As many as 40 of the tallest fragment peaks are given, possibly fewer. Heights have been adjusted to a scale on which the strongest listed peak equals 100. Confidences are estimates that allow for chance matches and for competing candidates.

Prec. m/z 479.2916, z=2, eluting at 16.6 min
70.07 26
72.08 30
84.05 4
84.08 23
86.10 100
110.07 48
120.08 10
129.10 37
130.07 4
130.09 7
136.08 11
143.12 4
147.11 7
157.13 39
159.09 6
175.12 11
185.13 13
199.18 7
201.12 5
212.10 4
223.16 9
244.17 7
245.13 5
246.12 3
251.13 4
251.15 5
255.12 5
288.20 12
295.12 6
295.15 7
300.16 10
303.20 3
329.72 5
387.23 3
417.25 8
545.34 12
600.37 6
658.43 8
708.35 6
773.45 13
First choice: ALDLKELR
Certainty: 0.99
Runners-up: nothing close
Mods: none; Chemical formula: C42H76N12O13; Calculated mass: 956.5655 Da; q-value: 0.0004; Species: Nitrospira moscoviensis; Neutral mass: 956.569 Da
Peak labels: 175.12: y1, 288.20: y2, 417.25: y3, 545.34: y4, 658.43: y5, 329.72: y5++, 773.45: y6, 387.23: y6++, 185.13: b2, 300.16: b3, 157.13: a2, 84.05: immonium E-H2O, 84.08: immonium K-NH3, 86.10: immonium L/I

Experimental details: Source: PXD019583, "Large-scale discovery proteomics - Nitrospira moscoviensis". Organism: Nitrospira moscoviensis. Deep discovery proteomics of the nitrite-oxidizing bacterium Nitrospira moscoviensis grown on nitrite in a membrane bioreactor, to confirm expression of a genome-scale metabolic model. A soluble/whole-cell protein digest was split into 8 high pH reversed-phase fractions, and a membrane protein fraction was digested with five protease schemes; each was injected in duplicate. Digested with trypsin. Recorded on Q Exactive.